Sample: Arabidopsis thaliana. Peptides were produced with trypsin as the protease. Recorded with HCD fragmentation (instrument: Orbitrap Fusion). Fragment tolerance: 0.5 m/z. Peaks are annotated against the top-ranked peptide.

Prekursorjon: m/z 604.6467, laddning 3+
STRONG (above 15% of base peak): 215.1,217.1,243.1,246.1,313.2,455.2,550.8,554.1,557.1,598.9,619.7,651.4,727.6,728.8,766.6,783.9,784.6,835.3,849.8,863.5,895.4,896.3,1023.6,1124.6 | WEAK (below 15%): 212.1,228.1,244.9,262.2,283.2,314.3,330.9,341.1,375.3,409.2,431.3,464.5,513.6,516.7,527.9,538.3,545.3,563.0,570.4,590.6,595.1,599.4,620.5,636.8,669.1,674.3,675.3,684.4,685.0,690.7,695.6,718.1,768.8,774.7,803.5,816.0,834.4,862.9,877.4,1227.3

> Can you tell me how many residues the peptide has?
It has 16 residues.

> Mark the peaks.
375.3 y3 +EVK, 538.3 y4 +Y, 651.4 y5 +L, 895.4 y7 +ED, 1023.6 y8 +K, 1124.6 y9 +T, 563.0 y9++, 727.6 y12++ +SEI, 834.4 y14++ +TL, 862.9 y15++ +G, 877.4 y7-H2O, 228.1 b3-H2O or y2-H2O, 246.1 b3 or y2, 783.9 y13++ or b14++, 598.9 p-H2O+++, 896.3 y7 iso1

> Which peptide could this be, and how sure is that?
SGTLSEITKEDLYEVK
Posterior probability: 99%

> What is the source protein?
Carbamoyl phosphate synthase arginine-specific large chain, chloroplastic (CARB, Q42601), residues 569 to 584; number of other genes with the same peptide: 2.

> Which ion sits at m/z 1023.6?
m/z: 1023.6 | Ion: y8 | Description: the last 8 residues (KEDLYEVK), charge 1+

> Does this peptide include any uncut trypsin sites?
1 found, after K9.

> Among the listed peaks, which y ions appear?
y3, y4, y5, y7, y8, y9, y12, y14 and y15.